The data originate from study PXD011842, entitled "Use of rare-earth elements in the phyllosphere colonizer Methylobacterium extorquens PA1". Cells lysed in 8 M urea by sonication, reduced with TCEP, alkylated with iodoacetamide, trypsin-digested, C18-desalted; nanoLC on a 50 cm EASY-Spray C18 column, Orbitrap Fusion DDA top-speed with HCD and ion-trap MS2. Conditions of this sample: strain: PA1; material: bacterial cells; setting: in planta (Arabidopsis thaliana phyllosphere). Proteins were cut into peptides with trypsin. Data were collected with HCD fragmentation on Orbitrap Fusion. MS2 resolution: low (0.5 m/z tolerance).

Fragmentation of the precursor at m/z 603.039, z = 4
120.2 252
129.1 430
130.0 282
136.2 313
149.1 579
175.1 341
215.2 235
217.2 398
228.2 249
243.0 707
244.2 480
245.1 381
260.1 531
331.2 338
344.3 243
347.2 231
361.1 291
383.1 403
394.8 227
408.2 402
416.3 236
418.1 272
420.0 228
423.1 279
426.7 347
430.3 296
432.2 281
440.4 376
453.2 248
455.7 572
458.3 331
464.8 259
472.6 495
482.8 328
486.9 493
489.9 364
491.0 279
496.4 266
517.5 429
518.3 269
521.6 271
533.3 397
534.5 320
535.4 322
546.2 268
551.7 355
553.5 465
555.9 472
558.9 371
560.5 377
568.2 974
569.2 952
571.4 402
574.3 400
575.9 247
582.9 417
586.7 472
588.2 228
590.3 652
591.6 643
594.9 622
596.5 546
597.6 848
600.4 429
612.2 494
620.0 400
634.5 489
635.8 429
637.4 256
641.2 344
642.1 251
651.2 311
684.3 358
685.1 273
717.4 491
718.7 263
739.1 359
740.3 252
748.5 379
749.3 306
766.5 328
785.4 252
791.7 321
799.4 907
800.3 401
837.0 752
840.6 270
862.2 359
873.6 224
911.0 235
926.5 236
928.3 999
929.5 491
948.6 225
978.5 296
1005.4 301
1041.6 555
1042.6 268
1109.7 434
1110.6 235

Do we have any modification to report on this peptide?
No, nothing to report.

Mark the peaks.
| m/z | ion |
|---|---|
| 928.3 | y8 |
| 799.4 | y7 |
| 1041.6 | y9 |
| 260.1 | b2 |
| 586.7 | y10++ |
| 383.1 | y3 |
| 800.3 | y7 isotope |
| 440.4 | y4 |
| 684.3 | y6 |
| 175.1 | y1 |
| 978.5 | y17++ |
| 423.1 | y4-NH3 |
| 1042.6 | y9 isotope |
| 464.8 | y8++ |
| 120.2 | Imm-F |

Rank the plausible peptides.
MQPPFHTVSIVMIEDDEGHAR
Certainty: 99%